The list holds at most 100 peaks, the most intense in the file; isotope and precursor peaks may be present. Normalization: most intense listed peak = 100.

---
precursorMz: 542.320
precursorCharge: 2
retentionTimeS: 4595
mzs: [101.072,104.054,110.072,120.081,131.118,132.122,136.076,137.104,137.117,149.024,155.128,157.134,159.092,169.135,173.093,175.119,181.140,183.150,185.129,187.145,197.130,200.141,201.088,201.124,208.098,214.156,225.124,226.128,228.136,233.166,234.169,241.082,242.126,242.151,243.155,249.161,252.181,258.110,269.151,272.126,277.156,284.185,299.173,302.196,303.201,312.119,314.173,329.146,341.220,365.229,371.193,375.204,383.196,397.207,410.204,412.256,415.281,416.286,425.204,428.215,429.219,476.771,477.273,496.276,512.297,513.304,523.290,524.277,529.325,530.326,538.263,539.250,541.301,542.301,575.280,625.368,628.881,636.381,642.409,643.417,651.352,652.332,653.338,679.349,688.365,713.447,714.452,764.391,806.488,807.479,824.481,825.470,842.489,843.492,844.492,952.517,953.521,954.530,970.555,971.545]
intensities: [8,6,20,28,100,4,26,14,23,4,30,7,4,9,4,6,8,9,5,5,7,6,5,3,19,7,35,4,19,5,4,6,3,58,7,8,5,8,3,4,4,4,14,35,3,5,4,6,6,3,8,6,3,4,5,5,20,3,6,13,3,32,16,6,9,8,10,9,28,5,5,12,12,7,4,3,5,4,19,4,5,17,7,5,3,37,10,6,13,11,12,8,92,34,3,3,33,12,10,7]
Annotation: 155.128: y(1) +K[Label:13C(6)15N(2)]; 302.196: y(2) +F; 415.281: y(3) +L; 529.325: y(4) +N; 642.409: y(5) +L; 713.447: y(6) +A; 842.489: y(7) +E; 970.555: y(8) +Q; 242.151: b(2) +LQ; 371.193: b(3) +E; 137.117: y(1)-18; 284.185: y(2)-18; 512.297: y(4)-17; 824.481: y(7)-18; 825.470: y(7)-17; 953.521: y(8)-17; 476.771: y(8)-18^2+; 225.124: b(2)-17; 425.204: b(4)-17; 651.352: b(6)-18; 652.332: b(6)-17; 214.156: a(2); 157.134: internal AL-28; 173.093: internal EA-28; 185.129: internal AL; 200.141: internal LN-28; 201.088: internal EA; 228.136: internal LN; 258.110: internal QE; 299.173: internal ALN; 314.173: internal EAL; 329.146: internal QEA; 341.220: internal LNL; 375.204: internal NLF; 412.256: internal ALNL; 428.215: internal EALN; 101.072: imm Q; 120.081: imm F; 226.128: b(2)-17 isotope; 243.155: b(2) isotope; 303.201: y(2) isotope; 416.286: y(3) isotope; 429.219: internal EALN isotope; 477.273: y(8)-18^2+ isotope; 530.326: y(4) isotope; 643.417: y(5) isotope; 653.338: b(6)-17 isotope; 714.452: y(6) isotope; 843.492: y(7) isotope; 844.492: y(7) 2nd isotope; 954.530: y(8)-17 isotope
Sequence: LQEALNLFK[Label:13C(6)15N(2)]
Assignment confidence: confident
Modifications: a heavy SILAC label on K9 | Molecular formula: C44[13C]6H82N10[15N]2O14 | Share of listed intensity explained: 64% | Bonds covered: 8 of 8 | Protein match: Guanine nucleotide-binding protein G(s) subunit alpha isoforms short (GNAS, P63092) | Residues: 266-274 | Neutral mass: 1082.625 Da | Residues the ladder does not order: none

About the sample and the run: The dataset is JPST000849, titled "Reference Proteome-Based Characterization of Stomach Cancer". Sample species: Homo sapiens. Sample details: strain: SNU-16; material: cells; health: stomach cancer; fraction: fraction 6. Protease: trypsin. MS instrument: Q Exactive | fragmentation: HCD.